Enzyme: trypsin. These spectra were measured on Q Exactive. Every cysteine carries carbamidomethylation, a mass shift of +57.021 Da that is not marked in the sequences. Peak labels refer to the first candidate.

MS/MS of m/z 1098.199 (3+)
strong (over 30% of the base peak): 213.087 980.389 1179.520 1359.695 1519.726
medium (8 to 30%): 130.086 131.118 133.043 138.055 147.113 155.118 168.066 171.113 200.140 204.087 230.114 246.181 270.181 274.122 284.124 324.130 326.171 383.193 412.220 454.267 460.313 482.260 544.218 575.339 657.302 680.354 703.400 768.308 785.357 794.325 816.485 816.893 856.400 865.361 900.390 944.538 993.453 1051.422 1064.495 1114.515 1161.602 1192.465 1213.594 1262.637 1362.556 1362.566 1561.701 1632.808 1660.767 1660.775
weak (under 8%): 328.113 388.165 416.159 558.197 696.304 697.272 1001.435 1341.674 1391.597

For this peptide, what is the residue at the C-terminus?
It is lysine (K).

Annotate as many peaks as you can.
y_1 +K 147.11, y_2 +V 246.18, y_4 +TL 460.31, y_5 +D 575.34, y_6 +Q 703.40, y_7 +L 816.49, y_8 +Q 944.54, y_10 +GC 1161.60, y_11 +T 1262.64, y_12 +P 1359.70, y_12^2+ 680.35, y_13 +C 1519.73, y_14 +L 1632.81, b_2 +KA 200.14, b_4 +PD 412.22, b_9 856.40, b_10 +H 993.45, b_11 +A 1064.50, b_12 +D 1179.52, b_14 +PD 1391.60, b_14^2+ 696.30, b_16 +LG 1561.70, b_17 +V 1660.78, y_1-NH3 130.09, y_12-H2O 1341.67, internal LG 171.11, internal PD 213.09, internal LGV 270.18, internal LC 274.12, internal APD 284.12, internal HAD 324.13, internal PDL 326.17, internal DPD 328.11, internal PDLG 383.19, internal CPTG 416.16, internal PDLGV 482.26, internal PTGCQ 544.22, internal PDAGGC 558.20, internal PTGCQL 657.30, Imm-C(cam) 133.04

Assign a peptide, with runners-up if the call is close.
  KAPDAGGCVHADPDLGVLCPTGCQLQDTLVK - 0.99

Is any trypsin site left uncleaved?
Yes: after K1 (1 in all).

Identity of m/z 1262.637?
m/z 1262.637, ion y_11, the last 11 residues (TGCQLQDTLVK), charge 1+.

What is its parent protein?
Fibrinogen beta chain (FGB, F6PH38), residues 92 to 122.